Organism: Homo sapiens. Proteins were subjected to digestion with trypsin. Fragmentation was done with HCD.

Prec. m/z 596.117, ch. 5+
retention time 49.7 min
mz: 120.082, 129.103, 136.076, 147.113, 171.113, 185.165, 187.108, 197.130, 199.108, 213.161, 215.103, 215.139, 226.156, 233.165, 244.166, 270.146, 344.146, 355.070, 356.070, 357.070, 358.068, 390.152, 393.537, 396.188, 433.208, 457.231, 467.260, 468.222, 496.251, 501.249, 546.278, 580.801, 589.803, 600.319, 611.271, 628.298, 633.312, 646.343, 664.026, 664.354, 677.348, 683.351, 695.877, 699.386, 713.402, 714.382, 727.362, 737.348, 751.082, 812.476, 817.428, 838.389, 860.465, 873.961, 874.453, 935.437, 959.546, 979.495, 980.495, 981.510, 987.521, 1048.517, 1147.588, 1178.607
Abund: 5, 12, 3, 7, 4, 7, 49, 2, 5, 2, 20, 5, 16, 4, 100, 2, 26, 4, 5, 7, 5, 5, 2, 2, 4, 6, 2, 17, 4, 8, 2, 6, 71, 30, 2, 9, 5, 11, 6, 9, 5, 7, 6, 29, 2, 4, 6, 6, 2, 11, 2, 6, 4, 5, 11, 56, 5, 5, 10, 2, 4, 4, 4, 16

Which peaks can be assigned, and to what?
y1 +K (147.113), y2 +P (244.166), y4 +HD (496.251), y5 +H (633.312), y7 +AL (817.428), y8 +Y (980.495), y10 +PT (1178.607), y10(2+) (589.803), y10(3+) (393.537), y11(2+) +I (646.343), y12(2+) +V (695.877), y18(3+) (664.026), b2 +DV (215.103), b3 +E (344.146), b4 +I (457.231), b6 +NG (628.298), b7 +V (727.362), b9 +FI (987.521), y1-H2O (129.103), y2-H2O (226.156), y10-H2O(2+) (580.801), y16-H2O(2+) (873.961), y16-NH3(2+) (874.453), b6-NH3 (611.271), a2 (187.108), internal PT-CO (171.113), internal VI-CO (185.165), internal PT (199.108), internal VI (213.161), internal HHD (390.152), internal PTYA (433.208), internal PKGSM (501.249), internal PKGSMV (600.319), internal PTYALH (683.351), F immonium (120.082), Y immonium (136.076), y18(3+) isotope (664.354)

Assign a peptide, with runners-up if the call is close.
DVEINGVFIPKGSMVVIPTYALHHDPK
Probability correct: 0.90

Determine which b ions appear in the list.
b2, b3, b4, b6, b7 and b9.

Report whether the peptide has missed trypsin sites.
1 left uncut: after K11.